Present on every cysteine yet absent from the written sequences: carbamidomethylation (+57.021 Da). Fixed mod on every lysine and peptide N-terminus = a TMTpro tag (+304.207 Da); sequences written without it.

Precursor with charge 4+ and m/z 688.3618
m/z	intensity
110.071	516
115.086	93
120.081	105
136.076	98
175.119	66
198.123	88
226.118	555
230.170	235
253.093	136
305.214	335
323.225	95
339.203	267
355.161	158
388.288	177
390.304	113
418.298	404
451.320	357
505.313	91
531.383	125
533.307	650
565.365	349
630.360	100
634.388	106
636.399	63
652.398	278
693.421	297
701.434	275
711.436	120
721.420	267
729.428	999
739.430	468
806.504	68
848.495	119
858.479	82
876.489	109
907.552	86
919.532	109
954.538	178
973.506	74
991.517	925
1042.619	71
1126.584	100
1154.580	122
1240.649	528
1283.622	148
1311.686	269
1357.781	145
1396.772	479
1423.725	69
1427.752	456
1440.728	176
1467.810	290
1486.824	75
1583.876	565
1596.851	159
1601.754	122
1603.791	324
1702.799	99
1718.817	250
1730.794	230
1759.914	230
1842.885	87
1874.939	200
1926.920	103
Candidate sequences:
1. LFSSHDYEAPQEITLGANK, carrying a sodium ion in place of a proton (+21.982 Da) at an undetermined site (90%)
Measured neutral mass: 2749.418 Da
What each peak is: b6 991.517, PQ internal 226.118, immonium H 110.071, y10 1396.772, b4 739.430, b1 418.298, y1 451.320, b2 565.365, intact tag 305.214, y4 693.421, y11 1467.810, b3 652.398, b4-H2O 721.420, y13 1759.914, b12 1730.794, y14 1874.939, y12 1596.851, b8 1283.622, HD internal 253.093, b7 1154.580, a4 711.436, a5 848.495, a1 390.304, b5 876.489, b3-H2O 634.388, immonium F 120.081, b14-H2O 1926.920, a7 1126.584, a12 1702.799, immonium Y 136.076, PQ-CO internal 198.123, y6 907.552, b5-H2O 858.479, b6-H2O 973.506, y5 806.504, y3 636.399

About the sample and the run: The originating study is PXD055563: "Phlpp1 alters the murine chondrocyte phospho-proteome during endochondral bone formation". Sample: Mus musculus. Sample details: material: chondrocytes; extract: total protein (unenriched); fraction: 07. The digesting enzyme was trypsin. Measured on Orbitrap Fusion Lumos.